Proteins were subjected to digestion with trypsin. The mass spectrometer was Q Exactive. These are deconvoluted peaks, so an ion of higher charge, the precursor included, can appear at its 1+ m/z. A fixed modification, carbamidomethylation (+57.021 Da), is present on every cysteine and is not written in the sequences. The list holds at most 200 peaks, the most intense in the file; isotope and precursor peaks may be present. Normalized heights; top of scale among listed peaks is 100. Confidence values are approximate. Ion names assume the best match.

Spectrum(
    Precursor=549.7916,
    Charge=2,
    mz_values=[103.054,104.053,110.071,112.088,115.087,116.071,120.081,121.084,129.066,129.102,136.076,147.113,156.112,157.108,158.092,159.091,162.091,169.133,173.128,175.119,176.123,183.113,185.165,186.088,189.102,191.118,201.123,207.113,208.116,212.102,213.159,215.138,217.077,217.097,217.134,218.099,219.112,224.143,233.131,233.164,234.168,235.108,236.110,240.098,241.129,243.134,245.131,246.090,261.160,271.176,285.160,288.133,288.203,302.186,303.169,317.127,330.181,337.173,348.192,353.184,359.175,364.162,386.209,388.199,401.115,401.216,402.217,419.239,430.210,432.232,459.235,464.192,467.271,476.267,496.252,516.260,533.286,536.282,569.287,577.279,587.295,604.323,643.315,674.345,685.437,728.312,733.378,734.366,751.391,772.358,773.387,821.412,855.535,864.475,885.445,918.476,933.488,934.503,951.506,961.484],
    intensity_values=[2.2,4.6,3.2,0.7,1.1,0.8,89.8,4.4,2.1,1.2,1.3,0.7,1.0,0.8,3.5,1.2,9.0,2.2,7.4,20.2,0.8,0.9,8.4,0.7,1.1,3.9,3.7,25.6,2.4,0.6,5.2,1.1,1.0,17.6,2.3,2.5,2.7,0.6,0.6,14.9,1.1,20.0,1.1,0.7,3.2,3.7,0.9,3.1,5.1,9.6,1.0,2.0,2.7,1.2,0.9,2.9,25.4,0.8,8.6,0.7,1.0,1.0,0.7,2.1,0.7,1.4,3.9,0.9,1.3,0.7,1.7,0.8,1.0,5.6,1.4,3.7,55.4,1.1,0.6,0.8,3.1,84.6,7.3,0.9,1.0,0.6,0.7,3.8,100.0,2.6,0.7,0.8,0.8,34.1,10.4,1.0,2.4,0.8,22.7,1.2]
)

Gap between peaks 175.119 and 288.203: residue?
Gap: 113.084 | Match: leucine or isoleucine (L/I) | Residue mass: 113.084

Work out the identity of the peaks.
175.119 [y1 +R], 288.203 [y2 +L], 419.239 [y3 +M], 476.267 [y4 +G], 533.286 [y5 +G], 604.323 [y6 +A], 751.391 [y7 +F], 864.475 [y8 +L], 951.506 [y9 +S], 235.108 [b2 +FS], 348.192 [b3 +L], 157.108 [y1-H2O], 158.092 [y1-NH3], 271.176 [y2-NH3], 402.217 [y3-NH3], 459.235 [y4-NH3], 516.260 [y5-NH3], 587.295 [y6-NH3], 734.366 [y7-NH3], 933.488 [y9-H2O], 217.097 [b2-H2O], 330.181 [b3-H2O], 207.113 [a2], 129.066 [internal AG], 173.128 [internal SL-CO], 183.113 [internal SL-H2O], 186.088 [internal AGG], 191.118 [internal FA-CO], 201.123 [internal SL], 217.134 [internal ML-CO], 219.112 [internal FA], 233.164 [internal LF-CO], 245.131 [internal ML], 246.090 [internal GGM], 261.160 [internal LF], 317.127 [internal AGGM], 359.175 [internal GGML], 104.053 [M immonium], 112.088 [R-NH3 immonium], 120.081 [F immonium], 121.084 [F immonium iso1], 176.123 [y1 iso1], 208.116 [a2 iso1], 218.099 [b2-H2O iso1], 234.168 [internal LF-CO iso1], 236.110 [b2 iso1]

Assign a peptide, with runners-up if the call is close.
  FSLFAGGMLR | 99%

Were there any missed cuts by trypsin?
There are none.

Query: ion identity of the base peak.
The ion at m/z 751.391 is y7, corresponding to the last 7 residues (FAGGMLR), charge 1+.